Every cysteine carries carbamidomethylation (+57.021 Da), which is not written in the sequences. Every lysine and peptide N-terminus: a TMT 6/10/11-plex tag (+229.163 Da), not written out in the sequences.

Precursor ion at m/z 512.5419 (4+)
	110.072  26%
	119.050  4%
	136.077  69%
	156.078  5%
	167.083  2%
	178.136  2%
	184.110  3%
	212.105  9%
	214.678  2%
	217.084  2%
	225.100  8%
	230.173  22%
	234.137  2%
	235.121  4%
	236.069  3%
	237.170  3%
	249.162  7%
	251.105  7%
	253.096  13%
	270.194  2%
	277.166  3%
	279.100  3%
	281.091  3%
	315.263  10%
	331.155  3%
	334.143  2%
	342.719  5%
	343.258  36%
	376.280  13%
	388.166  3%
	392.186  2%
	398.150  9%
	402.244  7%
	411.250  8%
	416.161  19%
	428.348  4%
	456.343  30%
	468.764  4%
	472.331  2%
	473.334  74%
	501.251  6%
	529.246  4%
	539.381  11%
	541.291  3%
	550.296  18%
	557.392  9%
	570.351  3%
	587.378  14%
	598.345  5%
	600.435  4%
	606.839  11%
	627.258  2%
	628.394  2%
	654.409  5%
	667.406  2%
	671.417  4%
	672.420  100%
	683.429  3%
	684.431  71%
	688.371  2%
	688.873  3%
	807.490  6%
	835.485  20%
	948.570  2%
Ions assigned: 376.280 is y1; 473.334 is y2; 237.170 is y2(2+); 587.378 is y3; 684.431 is y4; 342.719 is y4(2+); 411.250 is y5(2+); 468.764 is y6(2+); 550.296 is y7(2+); 606.839 is y8(2+); 688.371 is y9(2+); 343.258 is b1; 456.343 is b2; 557.392 is b3; 672.420 is b4; 835.485 is b5; 948.570 is b6; 570.351 is y3-NH3; 667.406 is y4-NH3; 541.291 is y7-H2O(2+); 539.381 is b3-H2O; 654.409 is b4-H2O; 315.263 is a1; 428.348 is a2; 807.490 is a5; 184.110 is int PN-CO; 212.105 is int PN; 217.084 is int TD; 225.100 is int DH-CO; 235.121 is int HP; 251.105 is int DY-CO; 253.096 is int DH; 279.100 is int DY; 392.186 is int DYL; 416.161 is int YDH; 529.246 is int LYDH; 110.072 is immonium H; 136.077 is immonium Y; 230.173 is intact tag; 688.873 is y9(2+) M+1
Leading candidate: LITDYLYDHPNPK
Estimated confidence: 99%
Calculated monoisotopic mass: 2046.1192 Da | Precursor error: +9.4 ppm | Explained intensity: 88% | Bond coverage: 12 of 12 | Species: Desulfitobacterium hafniense

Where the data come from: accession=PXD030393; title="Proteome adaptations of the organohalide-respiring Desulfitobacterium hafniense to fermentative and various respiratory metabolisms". The sample was prepared from Desulfitobacterium hafniense DCB-2. Sample conditions: strain: DCB-2; material: cells; extract: OFF-Gel peptide fraction; fraction: 05. Proteolysis was carried out with trypsin. Mass spectrometer Orbitrap Fusion Lumos, fragmentation HCD.